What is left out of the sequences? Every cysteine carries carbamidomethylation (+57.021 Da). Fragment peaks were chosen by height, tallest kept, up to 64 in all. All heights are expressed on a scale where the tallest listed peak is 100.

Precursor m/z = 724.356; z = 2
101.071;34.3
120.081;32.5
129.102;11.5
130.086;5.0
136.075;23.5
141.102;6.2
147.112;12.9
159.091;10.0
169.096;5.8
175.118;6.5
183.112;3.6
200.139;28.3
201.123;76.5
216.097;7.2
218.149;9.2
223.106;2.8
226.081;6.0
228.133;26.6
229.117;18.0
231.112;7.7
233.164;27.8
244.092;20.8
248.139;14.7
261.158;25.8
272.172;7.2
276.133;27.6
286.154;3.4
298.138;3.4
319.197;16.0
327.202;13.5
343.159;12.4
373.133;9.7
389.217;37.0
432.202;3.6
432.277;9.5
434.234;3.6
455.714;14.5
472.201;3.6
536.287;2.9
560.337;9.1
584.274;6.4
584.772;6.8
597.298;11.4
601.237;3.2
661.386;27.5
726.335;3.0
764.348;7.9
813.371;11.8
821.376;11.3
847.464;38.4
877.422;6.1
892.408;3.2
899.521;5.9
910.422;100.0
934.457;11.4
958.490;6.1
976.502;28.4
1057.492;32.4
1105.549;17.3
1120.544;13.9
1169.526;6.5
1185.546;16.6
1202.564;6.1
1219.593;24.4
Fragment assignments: a(2) 201.123, y(7) 847.464, imm(Q) 101.071, y(8) 976.502, y(2)-H2O 200.139, y(6) 661.386, y(10) 1219.593, b(2) 229.117, y(9) 1105.549, y(3) 319.197, y(1) 147.112, b(3) 343.159, y(1)-H2O 129.102, imm(W) 159.091, internal-NEE 373.133, y(4) 432.277, y(2) 218.149, y(5) 560.337, y(8)-H2O 958.490, y(10)-NH3 1202.564, y(1)-NH3 130.086, b(4) 472.201, b(5) 601.237
First choice: DINEEWTQLTAK (99%)
Bonds covered: 10 of 11; Observed mass: 1446.697 Da

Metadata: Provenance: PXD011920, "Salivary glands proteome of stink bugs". Salivary glands of four mature females per species dissected, sonicated in extraction buffer, centrifuged; reduced, alkylated, 2D Clean-Up Kit, in-solution trypsin digestion; nanoLC-ESI Q Exactive Plus, positive mode. The sample: material: salivary glands (mature females); extract: soluble protein, trypsin digest. The peptides come from proteins digested with trypsin. Instrument: Q Exactive Plus.